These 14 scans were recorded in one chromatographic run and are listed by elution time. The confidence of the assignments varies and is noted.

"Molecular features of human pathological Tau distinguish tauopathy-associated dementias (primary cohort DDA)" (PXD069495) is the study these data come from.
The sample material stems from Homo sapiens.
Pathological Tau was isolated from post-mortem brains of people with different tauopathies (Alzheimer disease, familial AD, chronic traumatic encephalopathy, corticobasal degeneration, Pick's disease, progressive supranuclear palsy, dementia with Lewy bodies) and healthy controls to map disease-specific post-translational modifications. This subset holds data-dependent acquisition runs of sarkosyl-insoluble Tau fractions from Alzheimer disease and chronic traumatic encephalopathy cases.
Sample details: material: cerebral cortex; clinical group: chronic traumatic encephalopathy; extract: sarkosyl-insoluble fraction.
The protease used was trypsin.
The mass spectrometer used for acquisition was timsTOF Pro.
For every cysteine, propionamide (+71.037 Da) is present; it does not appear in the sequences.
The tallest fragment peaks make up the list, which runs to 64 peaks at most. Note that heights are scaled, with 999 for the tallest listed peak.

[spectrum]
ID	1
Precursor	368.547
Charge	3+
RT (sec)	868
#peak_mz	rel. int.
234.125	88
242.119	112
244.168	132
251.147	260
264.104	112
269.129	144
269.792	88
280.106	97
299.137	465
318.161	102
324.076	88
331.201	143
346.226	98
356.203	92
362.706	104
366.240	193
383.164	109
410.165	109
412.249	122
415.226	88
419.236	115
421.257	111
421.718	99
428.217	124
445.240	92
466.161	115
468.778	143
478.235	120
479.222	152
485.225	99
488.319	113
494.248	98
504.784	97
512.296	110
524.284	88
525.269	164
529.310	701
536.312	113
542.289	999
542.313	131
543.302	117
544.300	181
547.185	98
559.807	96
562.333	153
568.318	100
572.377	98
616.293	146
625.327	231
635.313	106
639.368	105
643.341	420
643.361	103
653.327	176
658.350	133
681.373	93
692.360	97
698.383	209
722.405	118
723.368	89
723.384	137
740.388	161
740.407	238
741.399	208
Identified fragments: 244.17 [y2]; 331.20 [y3]; 445.24 [y4]; 542.29 [y5]; 643.34 [y6]; 740.39 [y7]; 562.33 [b5]; 428.22 [y4-NH3]; 524.28 [y5-H2O]; 525.27 [y5-NH3]; 625.33 [y6-H2O]; 723.37 [y7-NH3]; 346.23 [b3-H2O]; 299.14 [internal PNS]
Proposed peptide: ILHPTPNSPK
Probability correct: 0.99
Calculated mass: 1102.6135 Da | Intensity explained: 33% | Backbone bonds with an ion: 6 of 9 | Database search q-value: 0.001 | Observed mass: 1102.619 Da | Order not shown by the fragments: I1-H3, P9-K10

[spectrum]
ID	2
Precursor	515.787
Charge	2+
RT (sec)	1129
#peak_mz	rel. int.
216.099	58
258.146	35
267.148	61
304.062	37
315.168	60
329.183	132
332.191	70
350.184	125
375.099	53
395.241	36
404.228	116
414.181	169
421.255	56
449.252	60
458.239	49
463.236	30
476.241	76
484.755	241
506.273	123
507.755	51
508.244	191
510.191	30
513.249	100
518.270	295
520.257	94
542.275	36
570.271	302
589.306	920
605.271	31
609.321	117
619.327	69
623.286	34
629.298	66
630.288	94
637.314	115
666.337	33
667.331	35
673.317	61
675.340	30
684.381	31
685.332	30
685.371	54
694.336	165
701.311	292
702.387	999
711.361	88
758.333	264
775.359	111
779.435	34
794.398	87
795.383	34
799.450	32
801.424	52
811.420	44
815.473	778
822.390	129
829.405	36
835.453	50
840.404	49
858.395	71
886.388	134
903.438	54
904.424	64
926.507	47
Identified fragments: 404.23 [y4]; 518.27 [y5]; 589.31 [y6]; 702.39 [y7]; 815.47 [y8]; 216.10 [b2]; 329.18 [b3]; 684.38 [y7-H2O]; 685.37 [y7-NH3]; 926.51 [y9-NH3]
Proposed peptide: SQLLANSAAR
Probability correct: 0.99
Calculated mass: 1029.5567 Da | Intensity explained: 43% | Backbone bonds with an ion: 5 of 9 | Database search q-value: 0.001 | Observed mass: 1029.559 Da | Order not shown by the fragments: S1-Q2, S7-R10

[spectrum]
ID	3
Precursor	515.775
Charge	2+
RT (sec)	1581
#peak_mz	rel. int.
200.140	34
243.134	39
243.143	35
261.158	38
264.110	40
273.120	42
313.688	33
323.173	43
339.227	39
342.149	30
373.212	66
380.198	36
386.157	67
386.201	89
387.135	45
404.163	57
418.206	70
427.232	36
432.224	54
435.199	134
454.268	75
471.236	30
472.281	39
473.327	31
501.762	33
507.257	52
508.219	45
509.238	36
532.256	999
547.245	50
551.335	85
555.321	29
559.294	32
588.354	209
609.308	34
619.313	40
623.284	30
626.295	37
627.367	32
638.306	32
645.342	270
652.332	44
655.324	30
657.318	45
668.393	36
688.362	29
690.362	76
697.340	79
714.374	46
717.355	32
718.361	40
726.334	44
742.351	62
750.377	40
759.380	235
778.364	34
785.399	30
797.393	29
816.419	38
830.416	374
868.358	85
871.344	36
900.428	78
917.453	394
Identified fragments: 261.16 [y2]; 435.20 [y3]; 532.26 [y4]; 645.34 [y5]; 323.17 [y5²⁺]; 759.38 [y6]; 380.20 [y6²⁺]; 830.42 [y7]; 917.45 [y8]; 386.20 [b4]; 742.35 [y6-NH3]; 900.43 [y8-NH3]; 507.26 [prec-NH3²⁺]; 273.12 [internal SAN]
Proposed peptide: ISANLPCNK
Probability correct: 0.99
Calculated mass: 1029.5277 Da | Intensity explained: 55% | Backbone bonds with an ion: 7 of 8 | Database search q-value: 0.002 | Observed mass: 1029.535 Da | Order not shown by the fragments: N8-K9

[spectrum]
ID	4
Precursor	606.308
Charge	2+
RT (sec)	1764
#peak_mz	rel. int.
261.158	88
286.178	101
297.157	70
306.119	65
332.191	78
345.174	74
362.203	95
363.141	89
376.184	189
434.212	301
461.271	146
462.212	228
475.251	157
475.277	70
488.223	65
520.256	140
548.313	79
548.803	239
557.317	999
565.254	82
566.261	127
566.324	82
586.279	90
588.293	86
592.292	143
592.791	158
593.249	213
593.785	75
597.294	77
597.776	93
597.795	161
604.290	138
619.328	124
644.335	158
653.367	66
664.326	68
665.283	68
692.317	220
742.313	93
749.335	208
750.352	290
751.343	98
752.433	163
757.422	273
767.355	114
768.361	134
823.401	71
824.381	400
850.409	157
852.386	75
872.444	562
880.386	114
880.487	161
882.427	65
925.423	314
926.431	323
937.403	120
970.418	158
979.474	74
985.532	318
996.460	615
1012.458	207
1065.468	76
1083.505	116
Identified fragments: 362.20 [y3]; 461.27 [y4]; 742.31 [y6]; 970.42 [y8]; 1083.51 [y9]; 751.34 [b6]; 850.41 [b7]; 345.17 [y3-NH3]; 644.34 [y6-H3PO4]; 757.42 [y7-H3PO4]; 872.44 [y8-H3PO4]; 985.53 [y9-H3PO4]; 653.37 [b6-H3PO4]; 752.43 [b7-H3PO4]; 880.49 [b8-H3PO4]; 557.32 [prec-H3PO4²⁺]; 597.29 [prec-H2O²⁺]; 597.80 [prec-NH3²⁺]
Proposed peptide: KLDLS[Phospho]NVQSK
Probability correct: 0.98
Calculated mass: 1210.5959 Da | Intensity explained: 36% | Backbone bonds with an ion: 5 of 9 | Observed mass: 1210.601 Da | Order not shown by the fragments: D3-L4, S5-N6, Q8-K10

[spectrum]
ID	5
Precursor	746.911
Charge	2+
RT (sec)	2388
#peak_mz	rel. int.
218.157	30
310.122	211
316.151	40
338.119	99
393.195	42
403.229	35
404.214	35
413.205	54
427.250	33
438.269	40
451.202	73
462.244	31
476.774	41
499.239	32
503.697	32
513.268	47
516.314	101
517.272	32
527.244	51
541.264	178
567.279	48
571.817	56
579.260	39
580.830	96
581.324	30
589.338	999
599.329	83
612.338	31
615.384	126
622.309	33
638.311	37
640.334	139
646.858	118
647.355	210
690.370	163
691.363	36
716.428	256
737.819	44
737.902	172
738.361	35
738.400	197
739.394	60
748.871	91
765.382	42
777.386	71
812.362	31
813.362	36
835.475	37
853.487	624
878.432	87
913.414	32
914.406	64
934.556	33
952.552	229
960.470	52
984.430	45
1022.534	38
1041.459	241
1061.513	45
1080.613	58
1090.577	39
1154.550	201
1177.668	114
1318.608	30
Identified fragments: 403.23 [y3]; 516.31 [y4]; 615.38 [y5]; 716.43 [y6]; 853.49 [y7]; 427.25 [y7²⁺]; 952.55 [y8]; 476.77 [y8²⁺]; 1080.61 [y9]; 1177.67 [y10]; 589.34 [y10²⁺]; 646.86 [y11²⁺]; 690.37 [y12²⁺]; 316.15 [b3]; 413.21 [b4]; 541.26 [b5]; 640.33 [b6]; 777.39 [b7]; 878.43 [b8]; 1090.58 [b10]; 835.48 [y7-H2O]; 934.56 [y8-H2O]; 580.83 [y10-NH3²⁺]; 622.31 [b6-H2O]; 960.47 [b9-NH3]; 513.27 [a5]; 612.34 [a6]; 737.90 [prec-H2O²⁺]; 738.40 [prec-NH3²⁺]; 462.24 [internal PQVH]
Proposed peptide: LSDPQVHTVLVER
Probability correct: 0.99
Calculated mass: 1491.8045 Da | Intensity explained: 65% | Backbone bonds with an ion: 10 of 12 | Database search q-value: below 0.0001 | Observed mass: 1491.807 Da | Order not shown by the fragments: V11-R13

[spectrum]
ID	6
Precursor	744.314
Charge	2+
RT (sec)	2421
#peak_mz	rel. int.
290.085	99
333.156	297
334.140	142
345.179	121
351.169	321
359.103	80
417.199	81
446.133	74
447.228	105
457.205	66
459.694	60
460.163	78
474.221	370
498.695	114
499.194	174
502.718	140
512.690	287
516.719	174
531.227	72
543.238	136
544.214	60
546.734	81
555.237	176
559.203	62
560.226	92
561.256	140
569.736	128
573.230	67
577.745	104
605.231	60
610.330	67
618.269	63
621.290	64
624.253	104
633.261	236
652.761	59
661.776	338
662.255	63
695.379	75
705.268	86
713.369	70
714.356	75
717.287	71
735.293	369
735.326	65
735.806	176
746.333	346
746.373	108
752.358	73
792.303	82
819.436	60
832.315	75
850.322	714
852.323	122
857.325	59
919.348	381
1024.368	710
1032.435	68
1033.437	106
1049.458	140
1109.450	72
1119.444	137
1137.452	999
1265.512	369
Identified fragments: 351.17 [y3]; 345.18 [b3]; 474.22 [b4]; 561.26 [b5]; 735.29 [b6]; 850.32 [b7]; 1024.37 [b8]; 512.69 [b8²⁺]; 1137.45 [b9]; 1265.51 [b10]; 633.26 [b10²⁺]; 661.78 [b11²⁺]; 333.16 [y3-H2O]; 334.14 [y3-NH3]; 447.23 [y4-NH3]; 735.33 [y6-H2O]; 543.24 [b5-H2O]; 544.21 [b5-NH3]; 717.29 [b6-H2O]; 832.32 [b7-H2O]; 1119.44 [b9-H2O]; 560.23 [b9-H2O²⁺]; 624.25 [b10-H2O²⁺]; 652.76 [b11-H2O²⁺]; 735.81 [prec-NH3²⁺]; 531.23 [internal DCLQ]
Proposed peptide: KESESCDCLQGF
Probability correct: 0.99
Calculated mass: 1486.6068 Da | Intensity explained: 62% | Backbone bonds with an ion: 9 of 11 | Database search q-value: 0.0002 | Observed mass: 1486.613 Da | Order not shown by the fragments: K1-S3

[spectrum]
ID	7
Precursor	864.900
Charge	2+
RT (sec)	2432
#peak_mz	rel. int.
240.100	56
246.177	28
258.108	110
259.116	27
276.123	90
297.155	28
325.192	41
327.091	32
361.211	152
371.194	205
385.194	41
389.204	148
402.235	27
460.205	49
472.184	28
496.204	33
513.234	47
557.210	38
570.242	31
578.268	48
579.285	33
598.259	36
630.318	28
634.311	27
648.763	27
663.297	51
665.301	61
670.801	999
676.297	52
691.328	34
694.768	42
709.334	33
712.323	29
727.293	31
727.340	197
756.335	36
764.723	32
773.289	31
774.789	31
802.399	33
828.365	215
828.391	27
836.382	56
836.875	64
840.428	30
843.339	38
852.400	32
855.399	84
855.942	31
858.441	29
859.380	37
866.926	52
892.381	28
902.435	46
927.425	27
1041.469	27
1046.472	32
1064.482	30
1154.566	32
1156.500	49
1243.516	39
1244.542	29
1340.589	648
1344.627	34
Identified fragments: 578.27 [y6]; 665.30 [y7]; 828.37 [y8]; 927.43 [y9]; 1041.47 [y10]; 1156.50 [y11]; 1243.52 [y12]; 1340.59 [y13]; 670.80 [y13²⁺]; 727.34 [y14²⁺]; 276.12 [b3]; 389.20 [b4]; 1064.48 [b10]; 570.24 [y11-NH3²⁺]; 258.11 [b3-H2O]; 371.19 [b4-H2O]; 1046.47 [b10-H2O]
Proposed peptide: SSTIPSN[Deamidated]NVYSGGSMAR
Probability correct: 0.90
Alternatives: SSTIPSNN[Deamidated]VYSGGSMAR - 0.10
Calculated mass: 1727.7785 Da | Intensity explained: 61% | Backbone bonds with an ion: 9 of 16 | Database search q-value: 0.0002 | Observed mass: 1727.785 Da | Order not shown by the fragments: S1-T3, G12-R17

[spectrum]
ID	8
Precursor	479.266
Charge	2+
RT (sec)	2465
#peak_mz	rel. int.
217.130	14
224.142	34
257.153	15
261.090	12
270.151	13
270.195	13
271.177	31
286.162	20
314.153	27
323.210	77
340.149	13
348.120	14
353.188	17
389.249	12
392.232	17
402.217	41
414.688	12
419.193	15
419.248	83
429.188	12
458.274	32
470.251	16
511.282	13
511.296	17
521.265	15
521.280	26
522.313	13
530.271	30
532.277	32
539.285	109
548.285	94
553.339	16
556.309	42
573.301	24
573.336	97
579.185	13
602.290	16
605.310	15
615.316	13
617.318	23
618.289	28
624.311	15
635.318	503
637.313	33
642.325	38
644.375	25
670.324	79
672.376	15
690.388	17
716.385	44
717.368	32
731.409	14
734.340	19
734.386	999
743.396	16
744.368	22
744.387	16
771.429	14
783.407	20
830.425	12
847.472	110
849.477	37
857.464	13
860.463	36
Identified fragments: nothing assigned
Proposed peptide: unassigned
Observed mass: 956.517 Da

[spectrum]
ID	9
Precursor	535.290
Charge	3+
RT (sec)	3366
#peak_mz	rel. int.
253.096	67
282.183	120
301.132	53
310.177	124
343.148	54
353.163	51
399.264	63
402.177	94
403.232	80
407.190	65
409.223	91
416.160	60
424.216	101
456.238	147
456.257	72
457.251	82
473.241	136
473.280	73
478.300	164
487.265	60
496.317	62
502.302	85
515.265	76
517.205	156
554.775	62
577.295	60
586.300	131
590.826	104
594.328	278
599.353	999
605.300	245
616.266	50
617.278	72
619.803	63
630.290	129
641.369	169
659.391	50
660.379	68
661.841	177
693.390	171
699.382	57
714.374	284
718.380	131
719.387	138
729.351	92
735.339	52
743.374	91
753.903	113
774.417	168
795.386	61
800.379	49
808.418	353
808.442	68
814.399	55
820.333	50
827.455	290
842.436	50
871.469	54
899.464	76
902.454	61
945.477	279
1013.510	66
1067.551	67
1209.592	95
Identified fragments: 310.18 [y2]; 424.22 [y3]; 594.33 [y5]; 693.39 [y6]; 808.42 [y7]; 945.48 [y8]; 473.24 [y8²⁺]; 554.78 [y9²⁺]; 1209.59 [y10]; 605.30 [y10²⁺]; 661.84 [y11²⁺]; 718.38 [y12²⁺]; 753.90 [y13²⁺]; 282.18 [b3]; 496.32 [b5]; 456.24 [b8²⁺]; 1067.55 [b10]; 590.83 [b11²⁺]; 407.19 [y3-NH3]; 577.30 [y5-NH3]; 478.30 [b5-H2O]; 641.37 [b6-H2O]; 253.10 [internal HD]; 301.13 [internal YH]; 402.18 [internal TYH]; 515.27 [internal LTYH]; 517.21 [internal TYHD]
Proposed peptide: PAILTYHDVGLNYK
Probability correct: 0.99
Calculated mass: 1602.8406 Da | Intensity explained: 47% | Backbone bonds with an ion: 12 of 13 | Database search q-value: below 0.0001 | Observed mass: 1602.848 Da | Order not shown by the fragments: Y13-K14

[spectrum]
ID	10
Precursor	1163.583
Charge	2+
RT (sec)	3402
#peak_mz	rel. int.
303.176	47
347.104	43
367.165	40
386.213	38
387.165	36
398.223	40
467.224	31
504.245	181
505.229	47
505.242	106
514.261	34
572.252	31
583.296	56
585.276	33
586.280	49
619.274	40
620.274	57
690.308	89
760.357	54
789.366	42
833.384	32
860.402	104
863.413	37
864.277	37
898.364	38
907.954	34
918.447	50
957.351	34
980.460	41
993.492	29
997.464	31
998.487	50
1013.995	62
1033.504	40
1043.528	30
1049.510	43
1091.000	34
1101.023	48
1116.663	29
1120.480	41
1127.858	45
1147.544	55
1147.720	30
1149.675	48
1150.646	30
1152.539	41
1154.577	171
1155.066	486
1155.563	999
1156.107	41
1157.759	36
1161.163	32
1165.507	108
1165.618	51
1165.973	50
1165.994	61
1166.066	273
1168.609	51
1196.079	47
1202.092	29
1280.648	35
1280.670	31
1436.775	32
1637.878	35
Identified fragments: 504.25 [y4]; 619.27 [y5]; 690.31 [y6]; 789.37 [y7]; 860.40 [y8]; 997.46 [y9]; 1280.67 [y12]; 514.26 [b5]; 980.46 [y9-NH3]; 1154.58 [prec-H2O²⁺]; 1155.07 [prec-NH3²⁺]; 1155.56 [prec-NH3²⁺ iso1]
Proposed peptide: QTIGNSCGTIGLIHAVAN[Deamidated]NQDK
Probability correct: 0.70
Alternatives: QTIGNSCGTIGLIHAVANN[Deamidated]QDK - 0.05
Observed mass: 2325.151 Da

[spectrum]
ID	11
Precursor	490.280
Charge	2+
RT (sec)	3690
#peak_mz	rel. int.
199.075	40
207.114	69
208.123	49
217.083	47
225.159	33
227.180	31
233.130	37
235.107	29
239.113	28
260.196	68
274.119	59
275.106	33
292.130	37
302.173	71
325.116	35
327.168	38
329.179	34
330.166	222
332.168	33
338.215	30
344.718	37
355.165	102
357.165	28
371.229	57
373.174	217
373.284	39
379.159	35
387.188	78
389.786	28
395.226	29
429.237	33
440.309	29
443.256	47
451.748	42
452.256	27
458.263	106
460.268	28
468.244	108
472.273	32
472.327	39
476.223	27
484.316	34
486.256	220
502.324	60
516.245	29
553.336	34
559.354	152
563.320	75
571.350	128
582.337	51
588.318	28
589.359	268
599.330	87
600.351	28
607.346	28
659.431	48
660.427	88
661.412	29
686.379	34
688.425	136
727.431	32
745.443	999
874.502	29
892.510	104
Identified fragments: 260.20 [y2]; 373.28 [y3]; 502.32 [y4]; 589.36 [y5]; 688.43 [y6]; 344.72 [y6²⁺]; 745.44 [y7]; 892.51 [y8]; 235.11 [b2]; 292.13 [b3]; 484.32 [y4-H2O]; 571.35 [y5-H2O]; 727.43 [y7-H2O]; 874.50 [y8-H2O]; 274.12 [b3-H2O]; 207.11 [a2]; 217.08 [internal SE]; 330.17 [internal SEL]; 373.17 [internal GVSE]; 429.24 [internal VSEL]
Proposed peptide: SFGVSELLK
Probability correct: 0.99
Calculated mass: 978.5386 Da | Intensity explained: 54% | Backbone bonds with an ion: 7 of 8 | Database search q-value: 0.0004 | Observed mass: 978.545 Da | Order not shown by the fragments: L8-K9

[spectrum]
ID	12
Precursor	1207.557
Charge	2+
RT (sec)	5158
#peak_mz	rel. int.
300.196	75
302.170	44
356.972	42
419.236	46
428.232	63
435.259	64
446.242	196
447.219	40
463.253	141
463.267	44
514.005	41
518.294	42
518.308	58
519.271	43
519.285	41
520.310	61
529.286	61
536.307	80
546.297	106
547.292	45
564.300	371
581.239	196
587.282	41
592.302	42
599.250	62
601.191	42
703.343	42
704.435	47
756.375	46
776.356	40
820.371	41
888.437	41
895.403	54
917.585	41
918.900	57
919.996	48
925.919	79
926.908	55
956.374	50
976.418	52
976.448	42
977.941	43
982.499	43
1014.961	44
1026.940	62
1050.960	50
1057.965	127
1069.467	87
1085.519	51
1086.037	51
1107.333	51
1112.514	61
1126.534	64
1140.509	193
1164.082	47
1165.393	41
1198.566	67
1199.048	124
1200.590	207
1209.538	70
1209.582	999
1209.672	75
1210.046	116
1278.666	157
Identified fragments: nothing assigned
Proposed peptide: none found
Observed mass: 2413.099 Da

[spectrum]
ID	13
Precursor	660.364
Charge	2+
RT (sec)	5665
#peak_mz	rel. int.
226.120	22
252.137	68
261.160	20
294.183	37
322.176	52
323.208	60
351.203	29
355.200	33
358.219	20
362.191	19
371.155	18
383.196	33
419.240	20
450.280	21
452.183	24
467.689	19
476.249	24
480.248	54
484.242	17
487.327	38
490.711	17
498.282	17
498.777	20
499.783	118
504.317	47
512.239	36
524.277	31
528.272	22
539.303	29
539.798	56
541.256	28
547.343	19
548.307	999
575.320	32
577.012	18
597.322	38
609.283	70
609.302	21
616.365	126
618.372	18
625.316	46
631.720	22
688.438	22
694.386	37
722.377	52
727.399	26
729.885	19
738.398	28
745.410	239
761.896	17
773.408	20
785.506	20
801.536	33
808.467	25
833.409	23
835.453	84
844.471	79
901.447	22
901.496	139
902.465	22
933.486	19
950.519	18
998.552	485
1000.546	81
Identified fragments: 261.16 [y2]; 487.33 [y4]; 616.37 [y5]; 745.41 [y6]; 844.47 [y7]; 901.50 [y8]; 998.55 [y9]; 499.78 [y9²⁺]; 548.31 [y10²⁺]; 322.18 [b3]; 476.25 [b5]; 575.32 [b6]; 833.41 [b8]; 727.40 [y6-H2O]; 539.30 [y10-H2O²⁺]; 539.80 [y10-NH3²⁺]; 294.18 [a3]; 252.14 [internal PPG]; 351.20 [internal PPGV]; 480.25 [internal PPGVE]; 512.24 [internal PGVEE]; 625.32 [internal PGVEEL]
Proposed peptide: [Glu->pyro-Glu]-ELPPGVEELLNK
Probability correct: 0.75
Observed mass: 1318.713 Da

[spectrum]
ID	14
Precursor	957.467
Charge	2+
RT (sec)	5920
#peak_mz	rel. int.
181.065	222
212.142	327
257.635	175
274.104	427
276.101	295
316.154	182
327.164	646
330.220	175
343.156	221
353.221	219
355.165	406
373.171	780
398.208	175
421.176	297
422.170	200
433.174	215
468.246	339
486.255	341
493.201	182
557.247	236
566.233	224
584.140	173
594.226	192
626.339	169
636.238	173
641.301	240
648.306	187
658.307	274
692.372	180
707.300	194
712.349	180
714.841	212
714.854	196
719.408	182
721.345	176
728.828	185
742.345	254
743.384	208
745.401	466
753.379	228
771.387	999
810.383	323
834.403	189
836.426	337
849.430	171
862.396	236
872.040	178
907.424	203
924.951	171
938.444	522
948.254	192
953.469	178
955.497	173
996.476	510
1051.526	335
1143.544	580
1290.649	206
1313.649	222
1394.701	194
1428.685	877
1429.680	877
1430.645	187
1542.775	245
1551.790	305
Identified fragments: 810.38 [y6]; 938.44 [y7]; 1051.53 [y8]; 276.10 [b2]; 636.24 [b6]; 862.40 [b8]; 834.40 [a8]
Proposed peptide: M[Oxidation]QSSADLIIQEFMDLR selected as M+1
Probability correct: 0.40
Observed mass: 1912.919 Da (M+1 peak)